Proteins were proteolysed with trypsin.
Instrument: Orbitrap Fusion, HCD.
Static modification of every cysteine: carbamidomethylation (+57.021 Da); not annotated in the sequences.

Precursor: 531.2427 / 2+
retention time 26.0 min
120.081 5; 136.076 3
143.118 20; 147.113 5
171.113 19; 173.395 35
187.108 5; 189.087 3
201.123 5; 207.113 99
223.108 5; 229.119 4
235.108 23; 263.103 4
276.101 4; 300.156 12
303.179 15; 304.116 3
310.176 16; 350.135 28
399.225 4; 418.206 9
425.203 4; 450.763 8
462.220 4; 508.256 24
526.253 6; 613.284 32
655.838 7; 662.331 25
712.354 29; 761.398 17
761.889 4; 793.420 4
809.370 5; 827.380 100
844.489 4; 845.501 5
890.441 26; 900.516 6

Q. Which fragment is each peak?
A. F immonium (120.081), Y immonium (136.076), y1 (147.113), VS internal (187.108), ST internal (189.087), a2 (207.113), b2 (235.108), FN(deam) internal (263.103), STN(deam) internal (304.116), y2 (310.176), b3 (350.135), y3 (425.203), y4 (526.253), y5 (613.284), y6 (712.354), y7-H2O (809.370), y7 (827.380)

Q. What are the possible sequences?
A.
#1 SFN(deam)VSTN(deam)YK, 0.99

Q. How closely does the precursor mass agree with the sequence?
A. The m/z calculates to 531.2429, so the error is -0.4 ppm.

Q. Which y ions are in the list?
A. y1, y2, y3, y4, y5, y6 and y7.